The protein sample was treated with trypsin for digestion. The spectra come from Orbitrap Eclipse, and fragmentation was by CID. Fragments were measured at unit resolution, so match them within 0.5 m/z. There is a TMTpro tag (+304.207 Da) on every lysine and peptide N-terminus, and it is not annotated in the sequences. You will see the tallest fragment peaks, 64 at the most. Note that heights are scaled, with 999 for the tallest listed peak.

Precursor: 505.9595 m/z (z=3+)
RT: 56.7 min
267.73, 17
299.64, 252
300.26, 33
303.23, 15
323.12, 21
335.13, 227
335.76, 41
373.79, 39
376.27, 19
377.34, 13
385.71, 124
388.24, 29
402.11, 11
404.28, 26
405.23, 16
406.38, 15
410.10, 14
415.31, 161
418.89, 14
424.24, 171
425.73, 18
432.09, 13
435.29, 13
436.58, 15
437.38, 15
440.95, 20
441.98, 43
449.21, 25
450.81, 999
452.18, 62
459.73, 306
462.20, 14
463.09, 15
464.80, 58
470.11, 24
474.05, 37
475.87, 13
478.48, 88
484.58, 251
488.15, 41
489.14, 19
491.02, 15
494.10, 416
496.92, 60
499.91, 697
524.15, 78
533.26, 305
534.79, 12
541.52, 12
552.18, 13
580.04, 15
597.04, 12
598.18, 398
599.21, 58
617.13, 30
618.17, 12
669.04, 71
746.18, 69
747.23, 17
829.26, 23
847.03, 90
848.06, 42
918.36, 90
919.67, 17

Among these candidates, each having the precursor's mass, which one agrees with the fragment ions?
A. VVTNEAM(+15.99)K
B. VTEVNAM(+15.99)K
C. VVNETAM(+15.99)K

Result: C, VVNETAM(+15.99)K. How many b and y ions match? 7 for A, 8 for B and 10 for C.

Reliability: probable
Ion assignments: 598.18 y2+, 299.64 y2++, 669.04 y3+, 335.13 y3++, 385.71 y4++, 617.13 b3+, 746.18 b4+, 373.79 b4++, 847.03 b5+, 424.24 b5++, 918.36 b6+, 459.73 b6++, 533.26 b7++, 829.26 b5-H2O+, 415.31 b5-H2O++, 524.15 b7-H2O++, 499.91 p-H2O+++, 618.17 b3+ iso1, 747.23 b4+ iso1, 848.06 b5+ iso1